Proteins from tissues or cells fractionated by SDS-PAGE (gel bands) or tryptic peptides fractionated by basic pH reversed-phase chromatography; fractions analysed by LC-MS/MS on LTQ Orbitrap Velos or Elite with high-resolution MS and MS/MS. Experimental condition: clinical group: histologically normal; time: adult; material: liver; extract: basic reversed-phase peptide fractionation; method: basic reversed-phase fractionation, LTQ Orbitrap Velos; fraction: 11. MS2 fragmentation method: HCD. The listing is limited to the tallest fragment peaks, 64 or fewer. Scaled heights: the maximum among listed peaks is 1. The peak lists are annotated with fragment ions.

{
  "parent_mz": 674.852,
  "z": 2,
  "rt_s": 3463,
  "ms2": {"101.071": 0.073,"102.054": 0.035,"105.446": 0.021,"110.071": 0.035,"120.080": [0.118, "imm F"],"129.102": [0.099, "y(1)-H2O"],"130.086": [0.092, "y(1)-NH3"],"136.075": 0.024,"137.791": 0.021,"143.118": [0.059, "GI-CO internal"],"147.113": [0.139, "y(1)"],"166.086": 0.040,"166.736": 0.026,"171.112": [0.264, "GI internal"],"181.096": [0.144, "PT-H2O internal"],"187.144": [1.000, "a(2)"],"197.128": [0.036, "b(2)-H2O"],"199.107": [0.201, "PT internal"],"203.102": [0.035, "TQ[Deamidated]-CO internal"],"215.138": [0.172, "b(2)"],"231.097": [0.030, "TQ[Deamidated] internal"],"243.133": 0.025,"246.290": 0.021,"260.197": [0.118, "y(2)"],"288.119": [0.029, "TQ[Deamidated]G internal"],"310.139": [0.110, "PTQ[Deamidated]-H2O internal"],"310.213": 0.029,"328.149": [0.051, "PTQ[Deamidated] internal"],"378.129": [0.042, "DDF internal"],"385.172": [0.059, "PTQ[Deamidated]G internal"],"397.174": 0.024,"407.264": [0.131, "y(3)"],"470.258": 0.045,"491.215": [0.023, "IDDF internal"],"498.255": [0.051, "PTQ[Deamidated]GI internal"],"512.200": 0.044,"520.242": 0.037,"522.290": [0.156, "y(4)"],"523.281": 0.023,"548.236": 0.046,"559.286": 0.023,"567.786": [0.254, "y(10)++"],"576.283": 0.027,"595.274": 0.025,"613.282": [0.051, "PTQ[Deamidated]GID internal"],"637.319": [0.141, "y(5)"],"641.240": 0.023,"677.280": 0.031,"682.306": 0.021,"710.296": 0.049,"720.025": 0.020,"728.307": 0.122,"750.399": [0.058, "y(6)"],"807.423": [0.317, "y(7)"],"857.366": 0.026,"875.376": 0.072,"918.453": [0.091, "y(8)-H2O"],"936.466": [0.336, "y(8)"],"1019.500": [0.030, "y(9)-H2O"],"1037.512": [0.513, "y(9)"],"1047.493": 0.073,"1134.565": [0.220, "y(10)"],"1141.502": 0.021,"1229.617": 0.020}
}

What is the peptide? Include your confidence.
TLPTQ[Deamidated]GIDDFLK
Confidence: confident

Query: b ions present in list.
b2.

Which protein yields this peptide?
Cytochrome P450 4F11 (CYP4F11, Q9HBI6), residues 277 to 288.